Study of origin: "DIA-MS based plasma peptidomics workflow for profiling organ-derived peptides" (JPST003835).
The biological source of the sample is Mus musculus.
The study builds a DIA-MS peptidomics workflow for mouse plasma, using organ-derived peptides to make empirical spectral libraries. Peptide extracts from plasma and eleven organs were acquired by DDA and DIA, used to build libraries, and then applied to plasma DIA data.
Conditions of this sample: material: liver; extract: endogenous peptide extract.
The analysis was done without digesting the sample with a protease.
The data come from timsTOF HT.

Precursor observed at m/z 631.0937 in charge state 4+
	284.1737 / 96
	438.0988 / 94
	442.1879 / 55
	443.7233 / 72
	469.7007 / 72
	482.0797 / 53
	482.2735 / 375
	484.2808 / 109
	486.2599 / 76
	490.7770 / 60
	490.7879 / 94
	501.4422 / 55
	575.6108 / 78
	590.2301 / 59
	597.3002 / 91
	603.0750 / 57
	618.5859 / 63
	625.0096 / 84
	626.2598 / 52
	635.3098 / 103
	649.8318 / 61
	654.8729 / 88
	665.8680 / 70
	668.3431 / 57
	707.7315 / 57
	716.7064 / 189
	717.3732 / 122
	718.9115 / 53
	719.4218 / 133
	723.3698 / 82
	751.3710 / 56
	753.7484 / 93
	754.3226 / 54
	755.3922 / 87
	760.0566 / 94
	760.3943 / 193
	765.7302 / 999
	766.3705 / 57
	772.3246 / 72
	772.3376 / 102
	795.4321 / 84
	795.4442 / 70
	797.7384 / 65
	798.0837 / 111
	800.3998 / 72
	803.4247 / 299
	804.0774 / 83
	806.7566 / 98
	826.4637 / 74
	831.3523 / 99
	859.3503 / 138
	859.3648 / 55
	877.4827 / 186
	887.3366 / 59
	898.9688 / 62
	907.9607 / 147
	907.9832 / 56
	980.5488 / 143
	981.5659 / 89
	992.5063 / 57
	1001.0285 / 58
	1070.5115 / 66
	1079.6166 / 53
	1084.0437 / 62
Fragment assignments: 284.1737 = y2+, 482.2735 = y4+, 597.3002 = y5+, 795.4321 = y7+, 980.5488 = y9+, 490.7770 = y9++, 1079.6166 = y10+, 718.9115 = y13++, 826.4637 = y15++, 716.7064 = y19+++, 765.7302 = y20+++, 803.4247 = y21+++, 1001.0285 = y18-H2O++, 751.3710 = b6-H2O+
Likeliest peptide: IIFEEHTQSPIFVGKVVDPTHK - 0.99
Elemental formula: C117H181N29O33
Calculated monoisotopic mass: 2520.3377 Da
Share of listed intensity explained: 39%
Bond coverage: 11 of 21
Order taken from the database: E4-T7, Q8-S9, P10-F12, G14-K15, P19-T20, H21-K22